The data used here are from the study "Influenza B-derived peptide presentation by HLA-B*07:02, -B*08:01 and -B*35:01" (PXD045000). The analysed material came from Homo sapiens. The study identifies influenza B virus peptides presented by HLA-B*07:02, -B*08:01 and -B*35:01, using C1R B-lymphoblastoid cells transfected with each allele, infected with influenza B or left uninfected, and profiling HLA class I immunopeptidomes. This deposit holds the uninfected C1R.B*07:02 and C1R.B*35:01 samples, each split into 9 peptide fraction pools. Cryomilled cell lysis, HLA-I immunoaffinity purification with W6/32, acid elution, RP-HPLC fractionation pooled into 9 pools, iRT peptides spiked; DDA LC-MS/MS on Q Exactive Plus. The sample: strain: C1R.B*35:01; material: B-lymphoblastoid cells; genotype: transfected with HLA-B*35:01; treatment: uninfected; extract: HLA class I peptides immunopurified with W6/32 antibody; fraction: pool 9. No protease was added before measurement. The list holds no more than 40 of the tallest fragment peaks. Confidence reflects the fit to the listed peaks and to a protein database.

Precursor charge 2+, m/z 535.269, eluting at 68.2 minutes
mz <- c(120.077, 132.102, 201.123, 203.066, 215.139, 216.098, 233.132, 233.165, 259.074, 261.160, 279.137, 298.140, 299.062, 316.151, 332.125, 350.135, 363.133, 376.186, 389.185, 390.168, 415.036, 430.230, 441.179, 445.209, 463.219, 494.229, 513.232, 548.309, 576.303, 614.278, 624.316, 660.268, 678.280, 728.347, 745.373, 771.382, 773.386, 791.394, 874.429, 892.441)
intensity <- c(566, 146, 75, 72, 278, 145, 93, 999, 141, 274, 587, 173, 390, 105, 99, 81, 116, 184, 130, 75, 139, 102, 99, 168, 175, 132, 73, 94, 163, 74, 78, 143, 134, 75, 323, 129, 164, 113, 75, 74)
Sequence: LFDSLSQM[+15.9949]L - 0.99
Bonds covered: 6 of 8 | Order not fixed by the main ion series: L1-F2, S6-Q7
Explained peaks: {"y1+": 132.102, "int(SL)": 201.123, "int(DS)": 203.066, "y2-CH4SO+": 215.139, "int(SQ)": 216.098, "a2+": 233.165, "b2+": 261.160, "y2+": 279.137, "int(DSL-H2O)": 298.140, "int(DSL)": 316.151, "int(FDS-H2O)": 332.125, "int(FDS)": 350.135, "int(SQM[+15.9949])": 363.133, "b3+": 376.186, "y3-H2O+": 389.185, "y3-NH3+": 390.168, "y4-CH4SO+": 430.230, "b4-H2O+": 445.209, "b4+": 463.219, "y4+": 494.229, "a5+": 548.309, "b5+": 576.303, "y7-CH4SO+": 745.373, "b7-H2O+": 773.386, "b7+": 791.394, "b8-CH4SO+": 874.429, "y8-CH4SO+": 892.441}